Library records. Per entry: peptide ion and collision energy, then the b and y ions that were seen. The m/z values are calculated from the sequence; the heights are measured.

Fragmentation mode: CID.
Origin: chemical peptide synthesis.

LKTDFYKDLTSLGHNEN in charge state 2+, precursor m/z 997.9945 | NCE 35
343.234 (1) [b3]
376.146 (3) [y3]
458.261 (9) [b4]
506.261 (1) [b8++]
513.205 (6) [y4]
570.227 (23) [y5]
605.329 (5) [b5]
613.327 (2) [b10++]
614.302 (2) [y11++]
683.311 (13) [y6]
695.833 (2) [y12++]
768.393 (17) [b6]
769.368 (12) [y13++]
770.343 (25) [y7]
810.425 (20) [b14++]
826.881 (5) [y14++]
867.446 (34) [b15++]
871.390 (19) [y8]
877.405 (27) [y15++]
896.488 (21) [b7]
931.968 (100) [b16++]
941.453 (26) [y16++]
984.474 (11) [y9]
1011.515 (8) [b8]
1099.501 (22) [y10]
1124.599 (16) [b9]
1225.646 (21) [b10]
1227.596 (16) [y11]
1312.678 (13) [b11]
1390.660 (11) [y12]
1425.762 (32) [b12]
1482.784 (8) [b13]
1537.728 (12) [y13]
1619.843 (6) [b14]
1652.755 (2) [y14]
1753.803 (2) [y15]

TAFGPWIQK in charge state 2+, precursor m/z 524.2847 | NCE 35
173.092 (10) [b2]
275.171 (9) [y2]
320.160 (8) [b3]
336.197 (6) [y5++]
377.182 (6) [b4]
388.255 (2) [y3]
438.242 (100) [y7++]
474.235 (3) [b5]
671.388 (19) [y5]
728.409 (33) [y6]
773.398 (3) [b7]
875.477 (49) [y7]
901.457 (6) [b8]

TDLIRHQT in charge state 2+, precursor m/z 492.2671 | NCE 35
217.082 (5) [b2]
248.124 (5) [y2]
330.166 (13) [b3]
368.709 (11) [b6++]
384.230 (71) [y6++]
385.183 (11) [y3]
432.738 (100) [b7++]
441.743 (44) [y7++]
443.250 (20) [b4]
541.284 (20) [y4]
599.351 (11) [b5]
654.368 (13) [y5]
736.410 (24) [b6]
767.452 (7) [y6]

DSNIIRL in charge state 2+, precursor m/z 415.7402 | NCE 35
132.102 (4) [y1]
203.066 (9) [b2]
288.203 (28) [y2]
314.711 (8) [y5++]
317.109 (14) [b3]
350.193 (18) [b6++]
358.227 (3) [y6++]
401.287 (100) [y3]
430.193 (43) [b4]
514.371 (20) [y4]
543.277 (11) [b5]
628.414 (24) [y5]
699.378 (14) [b6]

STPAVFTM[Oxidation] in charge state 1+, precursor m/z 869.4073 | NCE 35
267.101 (2) [y2]
414.169 (20) [y3]
456.245 (5) [b5]
513.238 (8) [y4]
603.314 (9) [b6]
681.328 (100) [y6]
704.361 (13) [b7]

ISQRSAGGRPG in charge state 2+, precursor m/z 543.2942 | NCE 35
173.092 (9) [y2]
201.123 (1) [b2]
329.182 (2) [b3]
379.201 (2) [b8++]
386.215 (3) [y4]
443.236 (35) [y5]
457.252 (100) [b9++]
485.283 (8) [b4]
486.752 (5) [y10++]
505.778 (7) [b10++]
514.273 (11) [y6]
572.315 (2) [b5]
601.305 (24) [y7]
643.352 (2) [b6]
700.374 (2) [b7]
757.395 (8) [b8]

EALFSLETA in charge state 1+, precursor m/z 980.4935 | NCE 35
320.145 (5) [y3]
461.239 (7) [b4]
520.261 (9) [y5]
548.271 (5) [b5]
661.356 (59) [b6]
667.330 (11) [y6]
780.414 (9) [y7]
790.398 (100) [b7]
891.446 (65) [b8]

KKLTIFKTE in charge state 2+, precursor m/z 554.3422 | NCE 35
249.108 (34) [y2]
257.197 (14) [b2]
262.639 (2) [y4++]
292.710 (2) [b5++]
366.244 (2) [b6++]
370.281 (17) [b3]
377.203 (20) [y3]
426.247 (3) [y7++]
430.292 (22) [b7++]
471.329 (28) [b4]
480.816 (57) [b8++]
490.295 (100) [y8++]
524.271 (42) [y4]
584.413 (37) [b5]
637.356 (17) [y5]
731.481 (43) [b6]
738.403 (48) [y6]
851.487 (77) [y7]
859.576 (100) [b7]
960.624 (5) [b8]
979.582 (51) [y8]